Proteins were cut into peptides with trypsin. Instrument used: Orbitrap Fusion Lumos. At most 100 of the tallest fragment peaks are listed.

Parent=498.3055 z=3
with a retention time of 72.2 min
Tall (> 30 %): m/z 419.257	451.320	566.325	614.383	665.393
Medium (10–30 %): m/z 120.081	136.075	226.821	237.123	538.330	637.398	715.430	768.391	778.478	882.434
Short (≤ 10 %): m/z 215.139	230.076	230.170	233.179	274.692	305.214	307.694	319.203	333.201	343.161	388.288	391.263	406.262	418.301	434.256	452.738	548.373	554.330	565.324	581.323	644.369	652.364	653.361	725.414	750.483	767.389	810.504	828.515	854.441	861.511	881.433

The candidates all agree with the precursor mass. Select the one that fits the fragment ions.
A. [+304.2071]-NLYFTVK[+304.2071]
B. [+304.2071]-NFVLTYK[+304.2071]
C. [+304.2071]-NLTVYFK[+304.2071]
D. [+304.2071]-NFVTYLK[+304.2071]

[+304.2071]-NFVLTYK[+304.2071], choice B. b and y ions matched: 2 for A, 9 for B, 2 for C and 5 for D.

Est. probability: 0.99
Labelled peaks: 566.325 is b2; 451.320 is y1; 419.257 is b1; 665.393 is b3; 614.383 is y2; 538.330 is a2; 715.430 is y3; 136.075 is immonium Y; 120.081 is immonium F; 637.398 is a3; 778.478 is b4; 828.515 is y4; 305.214 is intact tag; 861.511 is b5-18; 307.694 is y2^2+; 810.504 is y4-18; 391.263 is a1; 215.139 is internal LT; 750.483 is a4